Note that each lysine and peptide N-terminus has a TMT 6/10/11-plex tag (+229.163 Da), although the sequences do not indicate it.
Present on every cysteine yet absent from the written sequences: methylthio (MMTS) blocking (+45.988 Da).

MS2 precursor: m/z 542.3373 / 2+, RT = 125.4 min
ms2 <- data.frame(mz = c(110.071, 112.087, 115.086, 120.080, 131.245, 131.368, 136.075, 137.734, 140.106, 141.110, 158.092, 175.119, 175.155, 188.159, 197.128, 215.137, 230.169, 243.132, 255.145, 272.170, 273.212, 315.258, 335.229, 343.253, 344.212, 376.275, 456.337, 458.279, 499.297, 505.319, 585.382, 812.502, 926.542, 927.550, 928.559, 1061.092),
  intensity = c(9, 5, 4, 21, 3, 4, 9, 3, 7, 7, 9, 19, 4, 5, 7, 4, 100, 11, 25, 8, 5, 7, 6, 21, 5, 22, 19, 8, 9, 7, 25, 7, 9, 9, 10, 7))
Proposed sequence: LIEINPR
Certainty: very likely
Mods: only the fixed ones
Elemental formula: C46[13C]4H87N12[15N]O13
Monoisotopic mass: 1082.6651 Da
Precursor error: -4.6 ppm
Share of listed intensity explained: 58%
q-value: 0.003
Measured neutral mass: 1082.660 Da
Order taken from the database: I4-N5
Annotated peaks:
ion	m/z
imm. R-NH3	112.087
y1-NH3	158.092
y1	175.119
cleaved tag	230.169
y2-NH3	255.145
y2	272.170
a1	315.258
b1	343.253
b2	456.337
y4	499.297
b3	585.382
b5	812.502

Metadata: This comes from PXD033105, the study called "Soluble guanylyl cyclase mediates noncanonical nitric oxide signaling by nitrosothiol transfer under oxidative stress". The study's record names Mus musculus and Rattus norvegicus. The study asks how soluble guanylyl cyclase (GC1) alpha subunit transfers nitrosothiols to other proteins (transnitrosation) under oxidative stress, including to oxidized thioredoxin 1 and RhoA. Cysteine S-nitrosation targets were identified by TMT-labelled quantitative proteomics with biotin-switch enrichment of modified peptides. Proteolytic enzyme: trypsin. Instrument: Q Exactive HF.